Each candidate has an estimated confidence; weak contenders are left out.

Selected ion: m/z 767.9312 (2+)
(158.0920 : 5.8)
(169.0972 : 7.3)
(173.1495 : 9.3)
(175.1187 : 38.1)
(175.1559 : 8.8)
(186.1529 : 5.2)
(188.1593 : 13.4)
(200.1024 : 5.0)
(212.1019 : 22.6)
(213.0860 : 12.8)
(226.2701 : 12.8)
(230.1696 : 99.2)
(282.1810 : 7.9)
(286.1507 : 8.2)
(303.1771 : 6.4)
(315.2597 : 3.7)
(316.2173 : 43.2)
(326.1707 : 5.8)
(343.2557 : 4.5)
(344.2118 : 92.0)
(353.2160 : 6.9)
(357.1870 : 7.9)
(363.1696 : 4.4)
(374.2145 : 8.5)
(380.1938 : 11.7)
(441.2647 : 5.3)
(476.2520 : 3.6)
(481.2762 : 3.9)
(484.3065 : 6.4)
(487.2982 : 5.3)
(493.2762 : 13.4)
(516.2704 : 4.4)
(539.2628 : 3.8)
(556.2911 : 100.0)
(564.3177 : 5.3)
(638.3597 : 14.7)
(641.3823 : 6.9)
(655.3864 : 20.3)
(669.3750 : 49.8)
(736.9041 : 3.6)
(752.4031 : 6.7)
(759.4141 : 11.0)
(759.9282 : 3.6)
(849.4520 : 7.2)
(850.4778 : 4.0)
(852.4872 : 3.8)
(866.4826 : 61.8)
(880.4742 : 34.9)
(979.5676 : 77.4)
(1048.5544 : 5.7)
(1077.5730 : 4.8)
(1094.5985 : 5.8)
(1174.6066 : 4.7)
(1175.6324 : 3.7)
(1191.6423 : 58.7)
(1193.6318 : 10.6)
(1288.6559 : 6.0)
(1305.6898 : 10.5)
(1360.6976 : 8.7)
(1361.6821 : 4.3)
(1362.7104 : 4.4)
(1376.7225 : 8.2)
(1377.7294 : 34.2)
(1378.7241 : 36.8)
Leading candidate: (+229.16)-NPDIPNPALAQR
Match confidence: 99%
Also possible: none found
Mods: a TMT 6/10/11-plex tag on the N-terminus
Molecular formula: C64[13C]4H112N19[15N]O20
Theoretical neutral mass: 1533.8466 Da
Precursor error: +0.8 ppm
Explained intensity: 79%
Organism: Homo sapiens
Measured neutral mass: 1533.848 Da
Order taken from the database: P5-N6, P7-A8
Peaks accounted for: 556.2911 b3, 230.1696 cleaved tag, 344.2118 b1, 979.5676 y9, 866.4826 y8, 1191.6423 y11, 669.3750 b4, 316.2173 a1, 175.1187 y1, 880.4742 b6, 212.1019 PN internal, 655.3864 y6, 638.3597 y6-17, 493.2762 PNPAL internal, 213.0860 PD internal, 380.1938 PNPA internal, 759.4141 precursor-17(2+), 374.2145 y3, 286.1507 y2-17, 282.1810 PAL internal, 357.1870 y3-17, 169.0972 PA internal, 849.4520 y8-17, 353.2160 PALA internal, 641.3823 a4, 752.4031 y7-17, 303.1771 y2, 158.0920 y1-17, 1094.5985 y10, 326.1707 PDI internal, 1048.5544 b8, 441.2647 b2, 487.2982 y4, 200.1024 AQ internal, 1077.5730 y10-17, 481.2762 PALAQ internal, 539.2628 b3-17

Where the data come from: organism=Homo sapiens. Proteolytic enzyme: trypsin. Instrument: Orbitrap Fusion, HCD.